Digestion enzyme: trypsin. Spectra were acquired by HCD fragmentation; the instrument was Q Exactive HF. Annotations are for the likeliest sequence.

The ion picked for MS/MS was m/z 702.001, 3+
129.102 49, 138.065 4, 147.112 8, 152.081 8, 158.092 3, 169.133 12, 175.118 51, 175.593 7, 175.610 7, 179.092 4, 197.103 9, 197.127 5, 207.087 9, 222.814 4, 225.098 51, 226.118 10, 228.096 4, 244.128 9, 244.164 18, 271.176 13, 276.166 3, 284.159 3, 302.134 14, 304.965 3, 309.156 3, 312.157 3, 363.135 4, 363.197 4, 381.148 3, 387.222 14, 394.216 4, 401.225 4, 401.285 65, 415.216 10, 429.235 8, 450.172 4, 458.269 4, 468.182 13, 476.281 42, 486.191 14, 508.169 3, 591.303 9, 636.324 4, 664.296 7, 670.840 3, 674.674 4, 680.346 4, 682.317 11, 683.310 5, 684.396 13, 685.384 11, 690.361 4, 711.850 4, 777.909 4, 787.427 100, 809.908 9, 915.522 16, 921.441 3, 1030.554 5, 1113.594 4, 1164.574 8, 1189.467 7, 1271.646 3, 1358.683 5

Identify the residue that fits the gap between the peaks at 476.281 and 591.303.
A difference of 115.022 is observed; it matches aspartate (D), residue mass 115.027.

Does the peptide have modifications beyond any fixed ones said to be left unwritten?
Yes. Mods: oxidation on M11.

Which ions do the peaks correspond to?
158.09 is y1-17; 169.13 is internal PV-28; 175.12 is y1; 197.10 is a2; 197.13 is internal PV; 207.09 is b2-18; 225.10 is b2; 244.13 is internal DK; 276.17 is y2; 284.16 is internal SPV; 363.20 is y3; 381.15 is b4-18; 394.22 is y7^2+; 415.22 is internal VDLS; 458.27 is y8^2+; 468.18 is b5-18; 476.28 is y4; 486.19 is b5; 591.30 is y5; 664.30 is b7-18; 682.32 is b7; 711.85 is y13^2+; 777.91 is y15-64^2+; 787.43 is y7; 809.91 is y15^2+; 915.52 is y8; 1030.55 is y9; 1113.59 is y10-64; 1189.47 is b12; 1358.68 is y13-64

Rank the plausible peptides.
HSSSSPVSGTM(+15.99)DKPVDLSTR (confidence 99%)

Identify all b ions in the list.
b2, b5, b7 and b12.

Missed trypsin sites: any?
None.